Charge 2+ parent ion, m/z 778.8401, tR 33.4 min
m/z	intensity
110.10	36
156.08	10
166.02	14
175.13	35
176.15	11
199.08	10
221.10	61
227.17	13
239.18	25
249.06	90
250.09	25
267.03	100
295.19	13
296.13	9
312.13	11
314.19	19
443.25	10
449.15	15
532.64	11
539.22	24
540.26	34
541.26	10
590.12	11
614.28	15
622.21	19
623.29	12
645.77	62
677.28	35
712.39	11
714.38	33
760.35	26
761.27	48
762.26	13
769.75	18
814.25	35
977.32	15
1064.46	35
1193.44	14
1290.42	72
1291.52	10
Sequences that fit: {"EHPESYHSFMHR": 0.99}
PTMs: none
Monoisotopic mass: 1555.6626 Da
Error: +1.9 ppm
Explained intensity: 63%
Cleavages seen: 11 of 11
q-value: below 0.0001
Residues the ladder does not order: none
Labelled peaks:
175.13	y1
312.13	y2
443.25	y3
590.12	y4
677.28	y5
814.25	y6
977.32	y7
1064.46	y8
532.64	y8^2
1193.44	y9
1290.42	y10
645.77	y10^2
714.38	y11^2
267.03	b2
295.19	y2-NH3
249.06	b2-H2O
239.18	a2
769.75	p-H2O^2
110.10	immonium H
1291.52	y10 isotope

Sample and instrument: Species sampled: Salmonella phage SPN3US. Cleavage enzyme: trypsin. Recorded on Orbitrap Fusion Lumos. Fragment tolerance: 0.5 m/z.